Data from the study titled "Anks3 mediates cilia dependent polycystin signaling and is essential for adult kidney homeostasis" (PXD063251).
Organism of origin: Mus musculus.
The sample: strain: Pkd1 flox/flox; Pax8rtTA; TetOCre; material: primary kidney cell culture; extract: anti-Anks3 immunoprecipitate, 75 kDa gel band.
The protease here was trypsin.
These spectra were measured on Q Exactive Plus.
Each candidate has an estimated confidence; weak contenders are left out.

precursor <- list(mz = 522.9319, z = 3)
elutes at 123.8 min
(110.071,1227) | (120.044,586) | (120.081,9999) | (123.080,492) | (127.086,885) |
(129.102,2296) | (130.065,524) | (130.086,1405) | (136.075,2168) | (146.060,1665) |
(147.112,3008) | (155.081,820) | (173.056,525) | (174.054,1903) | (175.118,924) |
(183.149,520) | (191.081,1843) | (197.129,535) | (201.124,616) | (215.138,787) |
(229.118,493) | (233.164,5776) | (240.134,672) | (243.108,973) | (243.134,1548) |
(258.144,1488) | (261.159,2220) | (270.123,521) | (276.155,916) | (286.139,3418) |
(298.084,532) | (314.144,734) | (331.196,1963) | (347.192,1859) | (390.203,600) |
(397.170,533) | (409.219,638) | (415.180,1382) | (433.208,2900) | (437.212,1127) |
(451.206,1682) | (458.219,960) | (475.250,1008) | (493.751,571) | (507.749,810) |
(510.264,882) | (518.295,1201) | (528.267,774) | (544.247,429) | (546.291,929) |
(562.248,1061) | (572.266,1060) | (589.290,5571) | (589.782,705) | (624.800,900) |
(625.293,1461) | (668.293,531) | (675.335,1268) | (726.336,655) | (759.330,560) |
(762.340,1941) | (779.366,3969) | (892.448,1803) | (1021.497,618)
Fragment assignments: {"147.11": "y1", "276.16": "y2", "347.19": "y3", "475.25": "y4", "589.29": "y5", "779.37": "y6", "892.45": "y7", "1021.50": "y8", "261.16": "b2", "433.21": "b4", "546.29": "b5", "675.34": "b6", "129.10": "y1-H2O", "130.09": "y1-NH3", "258.14": "y2-H2O", "458.22": "y4-NH3", "572.27": "y5-NH3", "762.34": "y6-NH3", "233.16": "a2", "518.30": "a5", "173.06": "int GD", "201.12": "int DI-CO", "215.14": "int IE-CO", "229.12": "int DI", "243.11": "int NQ", "243.13": "int IE", "286.14": "int LGD", "314.14": "int NQA", "415.18": "int GDIE", "120.08": "imm. F"}
Sequence: FLGDIEIW(+3.99)NQAEK
Assignment confidence: 90%
Elemental formula: C71H107N17O23; Precursor mass error: +0.8 ppm; Matched intensity: 66%; Bond coverage: 10 of 12; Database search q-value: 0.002; Species: Mus musculus; Residues the ladder does not order: F1-L2, G3-D4